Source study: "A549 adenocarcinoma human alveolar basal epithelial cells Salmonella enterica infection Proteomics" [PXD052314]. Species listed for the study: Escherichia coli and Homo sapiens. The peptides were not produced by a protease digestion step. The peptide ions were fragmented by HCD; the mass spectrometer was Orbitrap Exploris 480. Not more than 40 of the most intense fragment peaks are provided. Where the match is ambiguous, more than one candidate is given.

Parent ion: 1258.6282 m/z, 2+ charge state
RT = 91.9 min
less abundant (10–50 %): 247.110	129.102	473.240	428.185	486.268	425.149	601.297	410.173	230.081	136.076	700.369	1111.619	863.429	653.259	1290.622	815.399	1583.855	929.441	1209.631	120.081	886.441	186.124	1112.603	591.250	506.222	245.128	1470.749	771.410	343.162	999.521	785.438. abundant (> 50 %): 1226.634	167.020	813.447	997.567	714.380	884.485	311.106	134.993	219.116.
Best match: NSGKVDIVAINDPFIDLNYM(+15.99)VY
Posterior probability: 0.99
Elemental formula: C114H174N26O36S | Precursor error: +4.5 ppm | Protein match: Glyceraldehyde-3-phosphate dehydrogenase (GAPDH, P04406) | Residues: 24-45 | Organism: Homo sapiens | Residues the ladder does not order: N1-V5, P13-F14, D16-N18, M20-Y22
Peak assignments: immonium F 120.081, immonium Y 136.076, internal-GK 186.124, internal-M(+15.99)V-CO 219.116, internal-PF 245.128, internal-M(+15.99)V 247.110, internal-YM(+15.99) 311.106, internal-IND 343.162, y3-H2O 410.173, internal-NYM(+15.99) 425.149, y3 428.185, internal-DPFI 473.240, b5 486.268, internal-DLNY 506.222, y4 591.250, b6 601.297, internal-PFIDLN 700.369, b7 714.380, b8 813.447, b9 884.485, b10 997.567, b11 1111.619, b12-NH3 1209.631, b12 1226.634, y10 1290.622, b14 1470.749, b15 1583.855